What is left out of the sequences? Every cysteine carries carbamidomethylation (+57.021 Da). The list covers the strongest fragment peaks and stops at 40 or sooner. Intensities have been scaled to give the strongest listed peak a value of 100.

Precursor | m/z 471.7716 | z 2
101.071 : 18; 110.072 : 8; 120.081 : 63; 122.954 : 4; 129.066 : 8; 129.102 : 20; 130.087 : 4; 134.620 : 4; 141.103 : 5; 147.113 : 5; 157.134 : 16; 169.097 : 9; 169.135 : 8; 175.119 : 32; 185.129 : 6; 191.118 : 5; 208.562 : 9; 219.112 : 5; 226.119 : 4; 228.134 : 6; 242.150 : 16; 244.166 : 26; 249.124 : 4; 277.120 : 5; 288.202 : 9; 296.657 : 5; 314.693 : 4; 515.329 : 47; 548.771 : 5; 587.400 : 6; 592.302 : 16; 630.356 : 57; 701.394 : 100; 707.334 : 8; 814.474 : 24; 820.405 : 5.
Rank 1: GALADNLLR (near certain)
Modifications: none | Formula: C40H71N13O13 | Calculated mass: 941.5294 Da | Cleavages seen: 6 of 8 | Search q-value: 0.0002 | Species: Homo sapiens | Residues whose order the peaks leave open: G1-A2, N6-L7
Fragment annotation: 175.119 -> y1 +R | 288.202 -> y2 +L | 515.329 -> y4 +NL | 630.356 -> y5 +D | 701.394 -> y6 +A | 814.474 -> y7 +L | 129.066 -> b2 +GA | 242.150 -> b3 +L | 101.071 -> a2 | 157.134 -> int AL-28 | 185.129 -> int AL | 228.134 -> int NL

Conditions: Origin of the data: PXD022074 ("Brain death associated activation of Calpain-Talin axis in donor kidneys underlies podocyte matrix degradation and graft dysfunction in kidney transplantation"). Species: Homo sapiens. Experimental condition: run type: fraction series; material: kidney cortex biopsy, pooled; fraction: gel slice 14. Peptides were generated by digestion with trypsin. The mass spectrometer was Q Exactive HF.